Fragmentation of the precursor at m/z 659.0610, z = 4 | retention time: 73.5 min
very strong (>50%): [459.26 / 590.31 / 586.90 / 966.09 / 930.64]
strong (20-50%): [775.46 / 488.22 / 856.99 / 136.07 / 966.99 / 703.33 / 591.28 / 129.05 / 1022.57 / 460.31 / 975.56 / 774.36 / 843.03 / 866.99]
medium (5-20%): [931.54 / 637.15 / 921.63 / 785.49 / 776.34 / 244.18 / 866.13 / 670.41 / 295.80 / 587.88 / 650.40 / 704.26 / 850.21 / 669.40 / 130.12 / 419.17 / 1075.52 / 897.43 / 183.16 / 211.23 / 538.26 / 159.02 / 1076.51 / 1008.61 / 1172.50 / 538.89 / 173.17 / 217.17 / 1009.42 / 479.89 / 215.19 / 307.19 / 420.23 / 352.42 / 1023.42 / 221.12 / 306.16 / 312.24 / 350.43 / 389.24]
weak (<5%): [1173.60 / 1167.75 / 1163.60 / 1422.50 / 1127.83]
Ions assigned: 459.26 -> y4, 590.31 -> y5, 295.80 -> y5(2+), 703.33 -> y6, 352.42 -> y6(2+), 774.36 -> y7, 650.40 -> y11(2+), 479.89 -> y12(3+), 637.15 -> b5, 775.46 -> b12(2+), 856.99 -> b13(2+), 930.64 -> b14(2+), 966.09 -> b15(2+), 1022.57 -> b16(2+), 136.07 -> Y immonium, 159.02 -> W immonium, 460.31 -> y4+i, 591.28 -> y5+i, 704.26 -> y6+i
Suggested sequence: KETYDWYPNHNTYFALMGNLR - firm
Mods: none
Theoretical neutral mass: 2632.2169 Da
Precursor error: -0.8 ppm
Matched intensity: 49%
Bond coverage: 9 of 20
Source protein: Small ribosomal subunit protein mS33 (Mrps33, Q9D2R8)
Species: Mus musculus

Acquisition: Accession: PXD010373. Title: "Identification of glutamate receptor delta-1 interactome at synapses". Organism: Mus musculus. The study maps proteins that bind the glutamate receptor delta-1 (GluD1) at developing synapses, to explain how it organises inhibitory synapses. GluD1 was immunoprecipitated from synaptic membrane fractions of postnatal day 15 mouse brains in three independent replicates, each compared with a control pull-down using total rabbit IgG. Sample details: strain: Swiss; material: brain synaptic membrane fraction; time: postnatal day 15; extract: immunoprecipitation, on-bead tryptic digest. Digested with trypsin. MS/MS on Orbitrap Fusion Lumos, fragmentation by HCD. Low-resolution MS/MS; allow 0.5 m/z on fragment masses.